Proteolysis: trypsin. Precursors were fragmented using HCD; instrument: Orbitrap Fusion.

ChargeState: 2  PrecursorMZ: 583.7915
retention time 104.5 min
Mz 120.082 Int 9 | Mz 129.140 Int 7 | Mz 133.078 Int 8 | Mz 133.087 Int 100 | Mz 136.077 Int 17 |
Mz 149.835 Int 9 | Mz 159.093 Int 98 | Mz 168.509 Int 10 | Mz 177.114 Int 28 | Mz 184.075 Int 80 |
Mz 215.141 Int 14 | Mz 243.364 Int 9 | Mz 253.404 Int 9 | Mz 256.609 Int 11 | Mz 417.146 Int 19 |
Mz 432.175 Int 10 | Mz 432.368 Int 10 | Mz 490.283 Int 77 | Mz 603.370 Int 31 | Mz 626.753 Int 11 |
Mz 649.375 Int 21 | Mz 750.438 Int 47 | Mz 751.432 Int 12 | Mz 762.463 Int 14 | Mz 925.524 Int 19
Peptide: DDWFLPAFR
Probability: 0.90
PTMs: none
Elemental formula: C57H75N13O14
Calculated mass: 1165.5556 Da
Mass error: +11.0 ppm
Backbone bonds with an ion: 3 of 8
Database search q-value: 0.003
Neutral mass: 1165.568 Da
Order not shown by the fragments: D1-W3, P6-R9
Annotated peaks: 490.283 = y4; 603.370 = y5; 750.438 = y6; 417.146 = b3; 120.082 = imm(F); 159.093 = imm(W)